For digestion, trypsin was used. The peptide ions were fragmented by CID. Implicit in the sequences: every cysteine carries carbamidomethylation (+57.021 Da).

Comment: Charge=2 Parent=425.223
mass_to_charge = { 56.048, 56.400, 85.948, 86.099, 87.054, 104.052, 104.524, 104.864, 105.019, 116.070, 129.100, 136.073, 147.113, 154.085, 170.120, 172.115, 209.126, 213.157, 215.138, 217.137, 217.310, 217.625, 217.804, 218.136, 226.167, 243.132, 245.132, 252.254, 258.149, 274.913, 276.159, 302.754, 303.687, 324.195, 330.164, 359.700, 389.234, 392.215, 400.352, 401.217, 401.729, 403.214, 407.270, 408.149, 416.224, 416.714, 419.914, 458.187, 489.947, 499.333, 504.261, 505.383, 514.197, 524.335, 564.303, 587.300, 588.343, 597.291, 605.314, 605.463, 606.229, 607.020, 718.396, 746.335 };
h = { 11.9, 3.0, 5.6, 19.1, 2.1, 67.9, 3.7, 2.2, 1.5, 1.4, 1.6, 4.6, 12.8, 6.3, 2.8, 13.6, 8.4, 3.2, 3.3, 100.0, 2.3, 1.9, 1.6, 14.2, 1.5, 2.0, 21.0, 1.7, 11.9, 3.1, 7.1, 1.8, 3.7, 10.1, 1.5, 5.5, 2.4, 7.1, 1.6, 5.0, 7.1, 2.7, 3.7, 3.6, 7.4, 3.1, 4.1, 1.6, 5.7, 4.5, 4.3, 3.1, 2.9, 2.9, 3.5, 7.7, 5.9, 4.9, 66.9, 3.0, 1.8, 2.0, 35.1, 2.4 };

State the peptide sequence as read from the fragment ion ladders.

Neutral mass 848.431 Da (precursor m/z 425.223, 2+).

In the y series, reading runs from the C-terminus and begins at water plus a proton (19.018):
y1 147.113: +128.095 = K
y2 276.159: +129.046 = E
y3 389.234: +113.075 = L/I
y4 504.261: +115.027 = D
y5 605.314: +101.053 = T
y6 718.396: +113.082 = L/I
From the last y ion to the whole peptide (MH+): 131.04 = M

Peptide match MLTDLEK; calc. mass 848.431 Da. Caveat: nothing in these steps tells L from I.

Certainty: 98%
What each peak is: 86.099 = L/I immonium, 104.052 = M immonium, 147.113 = y1, 215.138 = int. LT, 217.137 = a2, 243.132 = int. LE, 245.132 = b2, 258.149 = y2-H2O, 276.159 = y2, 330.164 = int. LTD, 359.700 = y6^2+, 389.234 = y3, 416.224 = precursor-H2O^2+, 416.714 = precursor-NH3^2+, 504.261 = y4, 587.300 = y5-H2O, 605.314 = y5, 718.396 = y6